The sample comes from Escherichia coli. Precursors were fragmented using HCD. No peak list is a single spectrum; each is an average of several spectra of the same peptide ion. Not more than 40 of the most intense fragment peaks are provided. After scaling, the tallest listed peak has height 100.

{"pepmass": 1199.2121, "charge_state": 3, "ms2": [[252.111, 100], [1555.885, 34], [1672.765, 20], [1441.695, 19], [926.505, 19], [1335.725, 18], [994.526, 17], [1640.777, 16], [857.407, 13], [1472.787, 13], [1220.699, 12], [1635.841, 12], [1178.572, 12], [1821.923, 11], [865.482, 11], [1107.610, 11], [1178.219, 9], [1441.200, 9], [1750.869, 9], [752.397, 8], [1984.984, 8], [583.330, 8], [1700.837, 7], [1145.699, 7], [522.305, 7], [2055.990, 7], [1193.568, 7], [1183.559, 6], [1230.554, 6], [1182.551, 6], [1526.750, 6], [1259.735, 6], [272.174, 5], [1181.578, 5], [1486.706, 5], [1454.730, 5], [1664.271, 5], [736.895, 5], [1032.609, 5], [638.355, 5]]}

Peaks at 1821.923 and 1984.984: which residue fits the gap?
Difference 163.061, in line with tyrosine (Y) (residue mass 163.063).

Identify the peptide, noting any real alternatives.
HNPEFTMMELYM[+15.9949]AYADYHDLIELTESLFR (probable); or HNPEFTMM[+15.9949]ELYMAYADYHDLIELTESLFR (unlikely); or HNPEFTM[+15.9949]MELYMAYADYHDLIELTESLFR (unlikely)
Too few site-determining ions to place the modification firmly.

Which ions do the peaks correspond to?
ion	m/z
b2	252.111
y4	522.305
y12²⁺	736.895
y6	752.397
y7	865.482
y8	994.526
y9	1107.610
y19²⁺	1183.559
y10	1220.699
b10	1230.554
y11	1335.725
y12	1472.787
y13	1635.841
y27-CH4SO²⁺	1640.777
y27-NH3²⁺	1664.271
y27²⁺	1672.765
y14	1750.869
y15	1821.923
y16	1984.984
y17	2055.990

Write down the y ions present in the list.
y4, y6, y7, y8, y9, y10, y11, y12, y13, y14, y15, y16, y17, y19 and y27.

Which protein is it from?
Lysine--tRNA ligase, heat inducible (lysU, P0A8N5), residues 271 to 299.

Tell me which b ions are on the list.
b2 and b10.